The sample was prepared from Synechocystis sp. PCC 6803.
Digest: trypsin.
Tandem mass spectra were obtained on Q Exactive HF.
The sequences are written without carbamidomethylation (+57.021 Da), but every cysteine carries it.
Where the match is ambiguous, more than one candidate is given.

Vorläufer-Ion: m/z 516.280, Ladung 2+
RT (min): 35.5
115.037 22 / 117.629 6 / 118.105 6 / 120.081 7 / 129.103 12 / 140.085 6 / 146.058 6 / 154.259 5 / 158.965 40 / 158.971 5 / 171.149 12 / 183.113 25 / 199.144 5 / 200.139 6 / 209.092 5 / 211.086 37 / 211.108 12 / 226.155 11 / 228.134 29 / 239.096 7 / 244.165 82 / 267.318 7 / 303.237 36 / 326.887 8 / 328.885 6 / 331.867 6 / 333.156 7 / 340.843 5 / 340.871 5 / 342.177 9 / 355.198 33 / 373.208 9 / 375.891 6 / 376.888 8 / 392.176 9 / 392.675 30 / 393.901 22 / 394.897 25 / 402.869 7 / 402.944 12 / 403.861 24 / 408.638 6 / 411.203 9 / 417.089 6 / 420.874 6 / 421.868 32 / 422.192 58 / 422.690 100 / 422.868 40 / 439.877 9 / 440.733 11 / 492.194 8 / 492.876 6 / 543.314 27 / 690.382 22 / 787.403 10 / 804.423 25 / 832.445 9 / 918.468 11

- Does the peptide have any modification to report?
  Nope.

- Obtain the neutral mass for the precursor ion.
  First m/z − 1.00728, then × 2: 1030.545 Da.

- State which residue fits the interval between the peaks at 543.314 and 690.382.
  The observed gap, 147.068, agrees with the residue mass of phenylalanine (F), 147.068.

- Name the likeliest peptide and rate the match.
  LNNFAVEPK, probability 99%

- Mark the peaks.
  120.081: imm. F
129.103: y1-18
200.139: a2
211.108: b2-17
226.155: y2-18
228.134: b2
244.165: y2
333.156: int NFA
342.177: b3
355.198: y3-18
373.208: y3
543.314: y5
690.382: y6
787.403: y7-17
804.423: y7
918.468: y8

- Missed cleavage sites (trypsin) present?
  Zero.